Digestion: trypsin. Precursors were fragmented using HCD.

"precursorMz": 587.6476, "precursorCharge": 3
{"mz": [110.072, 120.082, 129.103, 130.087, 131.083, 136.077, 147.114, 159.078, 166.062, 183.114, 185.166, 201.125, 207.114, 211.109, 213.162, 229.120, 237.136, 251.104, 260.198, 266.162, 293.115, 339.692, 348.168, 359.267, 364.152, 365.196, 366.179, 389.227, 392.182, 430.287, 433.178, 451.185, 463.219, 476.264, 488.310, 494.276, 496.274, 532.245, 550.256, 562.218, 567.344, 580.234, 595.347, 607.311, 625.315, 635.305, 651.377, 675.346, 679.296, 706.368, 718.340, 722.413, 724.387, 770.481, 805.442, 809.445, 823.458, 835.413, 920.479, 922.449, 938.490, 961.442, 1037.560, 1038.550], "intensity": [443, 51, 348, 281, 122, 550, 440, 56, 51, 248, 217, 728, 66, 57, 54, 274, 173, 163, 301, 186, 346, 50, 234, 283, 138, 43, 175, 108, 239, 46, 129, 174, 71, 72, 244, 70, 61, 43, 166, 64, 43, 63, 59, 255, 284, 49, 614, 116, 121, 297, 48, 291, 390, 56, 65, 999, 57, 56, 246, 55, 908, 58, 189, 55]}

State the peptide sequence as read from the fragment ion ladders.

The precursor at m/z 587.6476, charge 3+, has a neutral mass of 1759.921 Da.

y series from the C-terminal end, starting value H2O + H+ (19.018):
y1 147.114: +128.096 = K
y2 260.198: +113.084 = L/I
y3 359.267: +99.069 = V
y4 488.310: +129.043 = E
y5 651.377: +163.067 = Y
y6 722.413: +71.036 = A
y7 809.445: +87.032 = S
y8 938.490: +129.045 = E
y9 1037.560: +99.070 = V
Last y ion to whole peptide (MH+): 723.37 = residues not identified by this step

Beginning at a proton (1.007), read the b ions from the N-terminus:
b2 229.120: +228.113 = a gap that may be D + L/I, or E + V, or M + P (this step gives no order)
b3 366.179: +137.059 = H
b4 494.276: +128.097 = K
b5 625.315: +131.039 = M
b6 724.387: +99.072 = V
b7 823.458: +99.071 = V

Result: {228.113}HKMVVESAYEVLK, incomplete where a mass is shown. Read L as L or I.

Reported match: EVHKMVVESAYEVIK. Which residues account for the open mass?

228.113 Da is EV, whose residues add up to 228.111.
Peptide mass: 1759.918 Da (calculated).

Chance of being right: 99%
Annotated peaks: y1 +K at 147.114, y2 +I at 260.198, y3 +V at 359.267, y4 +E at 488.310, y5 +Y at 651.377, y6 +A at 722.413, y7 +S at 809.445, y8 +E at 938.490, y9 +V at 1037.560, b2 +EV at 229.120, b3 +H at 366.179, b4 +K at 494.276, b5 +M at 625.315, b6 +V at 724.387, b7 +V at 823.458, y1-H2O at 129.103, y1-NH3 at 130.087, y8-H2O at 920.479, b2-H2O at 211.109, b3-H2O at 348.168, b4-H2O at 476.264, b5-H2O at 607.311, b6-H2O at 706.368, b7-H2O at 805.442, a2 at 201.125, int. SA-CO at 131.083, int. SA at 159.078, int. VI-CO at 185.166, int. VI at 213.162, int. VH at 237.136, int. HK at 266.162, int. YE at 293.115, int. AYE at 364.152, int. YEV at 392.182, int. ESAY at 451.185, int. AYEV at 463.219, int. VHKM at 496.274, immonium H at 110.072, immonium Y at 136.077